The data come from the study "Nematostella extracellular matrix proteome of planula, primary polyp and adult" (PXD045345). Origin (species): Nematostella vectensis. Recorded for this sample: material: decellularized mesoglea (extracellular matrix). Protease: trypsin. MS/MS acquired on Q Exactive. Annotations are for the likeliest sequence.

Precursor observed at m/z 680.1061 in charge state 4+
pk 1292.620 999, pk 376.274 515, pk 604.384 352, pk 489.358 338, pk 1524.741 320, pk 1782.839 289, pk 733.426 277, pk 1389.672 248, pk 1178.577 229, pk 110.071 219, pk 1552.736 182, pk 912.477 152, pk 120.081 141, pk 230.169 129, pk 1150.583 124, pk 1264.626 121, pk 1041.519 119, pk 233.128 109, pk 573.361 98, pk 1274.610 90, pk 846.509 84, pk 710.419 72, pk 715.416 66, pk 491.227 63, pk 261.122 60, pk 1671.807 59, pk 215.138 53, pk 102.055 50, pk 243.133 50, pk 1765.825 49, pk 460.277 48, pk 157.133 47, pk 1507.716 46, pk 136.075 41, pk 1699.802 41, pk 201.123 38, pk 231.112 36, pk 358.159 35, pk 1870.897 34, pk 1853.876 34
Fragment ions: {"102.055": "Imm-E", "110.071": "Imm-H", "120.081": "Imm-F", "136.075": "Imm-Y", "215.138": "internal LE-CO", "230.169": "intact tag", "233.128": "internal PY-CO", "243.133": "internal LE", "261.122": "internal PY", "358.159": "internal LED", "376.274": "y1", "460.277": "b2", "489.358": "y2", "573.361": "b3", "604.384": "y3", "710.419": "b4", "715.416": "y4-H2O", "733.426": "y4", "846.509": "y5", "912.477": "b6", "1041.519": "b7", "1150.583": "a8", "1178.577": "b8", "1264.626": "a9", "1274.610": "b9-H2O", "1292.620": "b9", "1389.672": "b10", "1524.741": "a11", "1552.736": "b11", "1671.807": "a12", "1699.802": "b12", "1782.839": "b13-H2O", "1853.876": "b14-H2O"}
First choice: (+229.16)-MVLHSDEHNPYFTALEDLK(+229.16)
Match probability: 99%
Also possible: nothing close
PTMs: a TMT 6/10/11-plex tag on the N-terminus and a TMT 6/10/11-plex tag on K19; Molecular formula: C117[13C]8H191N27[15N]2O36S; Precursor error: +0.6 ppm; Explained intensity: 95%; From protein: ADP-dependent glucokinase (NEMVEDRAFT_v1g230488, A7SLP2); Protein's organism: Nematostella vectensis; Precursor neutral mass: 2716.395 Da